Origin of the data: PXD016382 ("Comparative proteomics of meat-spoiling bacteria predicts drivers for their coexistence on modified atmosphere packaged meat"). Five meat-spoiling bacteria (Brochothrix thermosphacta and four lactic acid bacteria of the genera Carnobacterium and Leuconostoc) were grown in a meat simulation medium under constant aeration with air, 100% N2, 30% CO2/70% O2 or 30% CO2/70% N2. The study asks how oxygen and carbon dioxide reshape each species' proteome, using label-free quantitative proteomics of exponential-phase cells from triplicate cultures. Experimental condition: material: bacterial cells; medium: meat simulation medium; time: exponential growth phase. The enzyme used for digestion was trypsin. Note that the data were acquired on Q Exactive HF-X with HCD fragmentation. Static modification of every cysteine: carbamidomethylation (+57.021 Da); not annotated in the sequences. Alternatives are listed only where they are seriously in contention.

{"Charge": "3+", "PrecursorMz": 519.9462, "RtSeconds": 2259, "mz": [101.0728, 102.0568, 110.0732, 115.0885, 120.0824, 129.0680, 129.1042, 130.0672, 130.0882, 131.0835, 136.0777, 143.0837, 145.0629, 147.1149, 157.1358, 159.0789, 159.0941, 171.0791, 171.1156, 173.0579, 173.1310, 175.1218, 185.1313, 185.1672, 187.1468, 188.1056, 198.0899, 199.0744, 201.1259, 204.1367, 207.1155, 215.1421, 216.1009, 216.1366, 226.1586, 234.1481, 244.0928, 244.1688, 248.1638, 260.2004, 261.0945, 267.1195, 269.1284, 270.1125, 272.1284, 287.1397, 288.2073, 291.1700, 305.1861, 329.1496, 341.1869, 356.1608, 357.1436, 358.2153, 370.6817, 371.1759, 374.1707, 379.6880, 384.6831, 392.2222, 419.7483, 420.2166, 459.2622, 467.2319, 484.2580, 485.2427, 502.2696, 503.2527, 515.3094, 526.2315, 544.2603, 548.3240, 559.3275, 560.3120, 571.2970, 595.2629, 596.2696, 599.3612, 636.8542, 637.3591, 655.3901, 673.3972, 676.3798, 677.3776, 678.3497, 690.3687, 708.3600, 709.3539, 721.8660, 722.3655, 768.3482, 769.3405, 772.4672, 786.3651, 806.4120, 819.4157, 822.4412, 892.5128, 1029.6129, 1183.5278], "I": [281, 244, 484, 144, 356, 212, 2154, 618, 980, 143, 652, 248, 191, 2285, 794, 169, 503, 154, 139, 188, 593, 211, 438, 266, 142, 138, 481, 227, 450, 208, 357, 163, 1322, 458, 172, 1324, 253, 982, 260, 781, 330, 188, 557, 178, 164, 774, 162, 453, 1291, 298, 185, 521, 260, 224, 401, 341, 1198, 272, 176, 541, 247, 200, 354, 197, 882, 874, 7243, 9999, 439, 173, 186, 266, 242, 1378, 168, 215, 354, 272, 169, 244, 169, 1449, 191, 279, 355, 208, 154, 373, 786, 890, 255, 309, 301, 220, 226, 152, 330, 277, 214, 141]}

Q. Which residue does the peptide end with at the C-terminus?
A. K (lysine).

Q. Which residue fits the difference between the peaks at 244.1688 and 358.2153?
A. The residue mass of asparagine (N) is 114.0429, which matches the gap of 114.0465.

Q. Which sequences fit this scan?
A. QNKGDGWVLTTNPK
Conf.: very strong, 99%
Alternative assignments: none close

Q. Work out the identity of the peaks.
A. {"101.0728": "a1", "129.1042": "y1-H2O", "130.0882": "y1-NH3", "147.1149": "y1", "159.0941": "W immonium", "226.1586": "y2-H2O", "244.1688": "y2", "341.1869": "y3-NH3", "358.2153": "y3", "384.6831": "b7-H2O^2", "459.2622": "y4", "526.2315": "b5-NH3", "560.3120": "y5", "655.3901": "y6-H2O", "673.3972": "y6", "768.3482": "b7-H2O", "769.3405": "b7-NH3", "772.4672": "y7", "786.3651": "b7"}

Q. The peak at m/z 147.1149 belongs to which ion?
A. Assignment for m/z 147.1149: y1, i.e. the last residue (K), charge 1+.

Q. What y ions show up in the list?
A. y1, y2, y3, y4, y5, y6 and y7.

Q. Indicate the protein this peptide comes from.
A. Class I SAM-dependent rRNA methyltransferase (CKN69_12865, A0A2R8A2A3, Carnobacterium divergens), residues 56 to 69 (other genes whose proteins hold it: 1).

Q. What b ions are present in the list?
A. b7.